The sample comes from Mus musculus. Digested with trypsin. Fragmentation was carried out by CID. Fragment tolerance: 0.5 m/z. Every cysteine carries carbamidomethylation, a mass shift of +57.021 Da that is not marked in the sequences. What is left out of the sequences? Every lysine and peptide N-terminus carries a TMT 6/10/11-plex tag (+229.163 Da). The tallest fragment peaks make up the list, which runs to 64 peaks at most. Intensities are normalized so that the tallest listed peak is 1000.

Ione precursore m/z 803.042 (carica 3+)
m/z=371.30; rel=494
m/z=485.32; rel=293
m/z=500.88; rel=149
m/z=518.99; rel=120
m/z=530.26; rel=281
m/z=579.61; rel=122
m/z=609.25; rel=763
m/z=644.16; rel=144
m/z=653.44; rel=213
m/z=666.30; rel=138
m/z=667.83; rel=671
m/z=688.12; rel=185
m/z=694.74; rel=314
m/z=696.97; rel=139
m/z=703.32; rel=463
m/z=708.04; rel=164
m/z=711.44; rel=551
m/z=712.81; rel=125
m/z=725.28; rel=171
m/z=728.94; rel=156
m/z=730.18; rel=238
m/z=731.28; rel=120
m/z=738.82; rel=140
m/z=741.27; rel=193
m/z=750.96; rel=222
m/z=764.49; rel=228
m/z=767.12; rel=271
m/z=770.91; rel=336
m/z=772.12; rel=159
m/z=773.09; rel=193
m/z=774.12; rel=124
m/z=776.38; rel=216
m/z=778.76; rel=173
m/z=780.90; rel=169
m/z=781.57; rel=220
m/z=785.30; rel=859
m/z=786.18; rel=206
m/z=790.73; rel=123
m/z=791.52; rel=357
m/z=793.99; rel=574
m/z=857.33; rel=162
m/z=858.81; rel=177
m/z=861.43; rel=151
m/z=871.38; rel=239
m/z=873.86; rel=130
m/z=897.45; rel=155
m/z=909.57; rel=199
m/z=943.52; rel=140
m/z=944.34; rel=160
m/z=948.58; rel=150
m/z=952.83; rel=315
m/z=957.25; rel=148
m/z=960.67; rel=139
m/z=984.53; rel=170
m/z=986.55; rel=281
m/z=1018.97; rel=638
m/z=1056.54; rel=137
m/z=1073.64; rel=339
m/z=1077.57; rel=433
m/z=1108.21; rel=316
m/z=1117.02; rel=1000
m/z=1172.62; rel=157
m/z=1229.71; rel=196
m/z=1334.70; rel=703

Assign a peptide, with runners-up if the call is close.
EQSSEASETGVSENEENPVR
Reliability: 0.99

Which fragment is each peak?
1117.02 [b19 2+] | 609.25 [b10-H2O 2+] | 1334.70 [b11] | 667.83 [b11 2+] | 1018.97 [b17 2+] | 711.44 [b12 2+] | 371.30 [y3] | 1077.57 [b8] | 1073.64 [y9] | 1108.21 [b19-H2O 2+] | 485.32 [y4] | 986.55 [y8] | 767.12 [b13-H2O 2+] | 1229.71 [y11] | 857.33 [y7] | 1172.62 [y10] | 897.45 [b15 2+] | 861.43 [b6] | 948.58 [b7] | 1056.54 [y9-NH3] | 873.86 [y16 2+]

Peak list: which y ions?
y3, y4, y7, y8, y9, y10, y11 and y16.

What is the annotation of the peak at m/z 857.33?
m/z 857.33: y7, the last 7 residues (NEENPVR), charge 1+.

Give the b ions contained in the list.
b6, b7, b8, b11, b12, b15, b17 and b19.